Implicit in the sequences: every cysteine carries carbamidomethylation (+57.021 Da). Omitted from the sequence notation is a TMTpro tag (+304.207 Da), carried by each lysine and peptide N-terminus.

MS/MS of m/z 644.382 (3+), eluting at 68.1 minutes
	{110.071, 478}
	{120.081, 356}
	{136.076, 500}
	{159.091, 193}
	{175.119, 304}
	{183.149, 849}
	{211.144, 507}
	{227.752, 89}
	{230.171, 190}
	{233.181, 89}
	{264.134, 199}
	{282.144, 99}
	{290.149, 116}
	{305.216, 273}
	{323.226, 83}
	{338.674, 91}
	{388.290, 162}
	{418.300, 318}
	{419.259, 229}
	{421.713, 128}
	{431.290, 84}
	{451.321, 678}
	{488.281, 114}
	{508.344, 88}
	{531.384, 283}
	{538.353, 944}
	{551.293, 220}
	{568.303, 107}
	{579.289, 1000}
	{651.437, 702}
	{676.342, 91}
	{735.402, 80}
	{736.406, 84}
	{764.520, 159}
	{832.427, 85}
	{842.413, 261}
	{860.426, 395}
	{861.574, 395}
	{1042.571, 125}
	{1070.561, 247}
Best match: NCPPSPLPLISK
Estimated confidence: firm, 99%
Other contenders: nothing close
Modified residues: only the fixed ones; Share of listed intensity explained: 66%; Backbone bonds with an ion: 9 of 11; From protein: MAP7 domain-containing protein 3 (MAP7D3, Q8IWC1); Position in protein: 520-531; Taxon: Homo sapiens; Order not fixed by the main ion series: P4-S5, P6-L7
Assigned peaks: 451.321 y1 | 538.353 y2 | 651.437 y3 | 764.520 y4 | 861.574 y5 | 431.290 y5 2+ | 419.259 b1 | 579.289 b2 | 676.342 b3 | 860.426 b5 | 1070.561 b7 | 842.413 b5-H2O | 551.293 a2 | 832.427 a5 | 1042.571 a7 | 183.149 internal-PL-CO | 211.144 internal-PL | 264.134 internal-PPS-H2O | 282.144 internal-PPS | 305.216 cleaved tag

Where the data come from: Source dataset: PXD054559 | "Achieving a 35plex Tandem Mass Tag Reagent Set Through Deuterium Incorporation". The sample originates from Homo sapiens. Experimental condition: material: cells. Proteins were cut into peptides with trypsin. The technique used to fragment the peptides was HCD.